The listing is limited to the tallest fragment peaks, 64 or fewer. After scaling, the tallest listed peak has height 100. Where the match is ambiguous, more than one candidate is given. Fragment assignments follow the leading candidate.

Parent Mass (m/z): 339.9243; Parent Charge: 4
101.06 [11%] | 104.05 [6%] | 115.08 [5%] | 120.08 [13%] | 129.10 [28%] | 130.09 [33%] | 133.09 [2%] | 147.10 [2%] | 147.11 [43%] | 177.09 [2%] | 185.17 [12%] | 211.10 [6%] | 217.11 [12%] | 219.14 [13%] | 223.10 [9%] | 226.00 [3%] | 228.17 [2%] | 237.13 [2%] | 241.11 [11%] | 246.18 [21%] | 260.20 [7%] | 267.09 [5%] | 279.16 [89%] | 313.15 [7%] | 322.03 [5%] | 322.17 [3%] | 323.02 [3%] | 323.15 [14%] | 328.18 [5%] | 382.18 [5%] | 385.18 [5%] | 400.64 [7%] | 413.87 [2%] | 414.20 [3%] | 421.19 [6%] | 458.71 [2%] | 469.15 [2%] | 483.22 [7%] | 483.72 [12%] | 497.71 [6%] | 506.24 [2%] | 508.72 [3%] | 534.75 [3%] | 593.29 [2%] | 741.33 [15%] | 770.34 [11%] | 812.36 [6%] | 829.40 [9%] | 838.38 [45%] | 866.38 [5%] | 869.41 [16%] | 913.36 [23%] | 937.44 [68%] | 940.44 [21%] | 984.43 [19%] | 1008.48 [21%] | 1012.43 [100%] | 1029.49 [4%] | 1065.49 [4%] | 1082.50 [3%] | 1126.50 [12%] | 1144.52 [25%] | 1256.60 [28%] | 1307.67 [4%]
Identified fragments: 147.11 = y1 +K | 246.18 = y2 +V | 385.18 = y7^2 | 458.71 = y8^2 +F | 1029.49 = y9 +L | 1144.52 = y10 +D | 328.18 = b3 +VID | 1012.43 = b9 | 129.10 = y1-H2O | 130.09 = y1-NH3 | 228.17 = y2-H2O | 1126.50 = y10-H2O | 185.17 = a2 | 984.43 = a9 | 120.08 = imm(F)
Best candidate: VIDLFSSPDVVK, carrying a calcium ion in place of two protons (+37.947 Da) at an undetermined site (prob. 90%)
Observed mass: 1355.668 Da

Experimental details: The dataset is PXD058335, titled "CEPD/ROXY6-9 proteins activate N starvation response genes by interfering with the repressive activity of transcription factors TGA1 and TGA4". Sample from Arabidopsis thaliana. Digestion was done with trypsin. Mass spectrometer used: Q Exactive HF. Processing: isotope clusters collapsed and converted to charge 1; other peaks left as measured.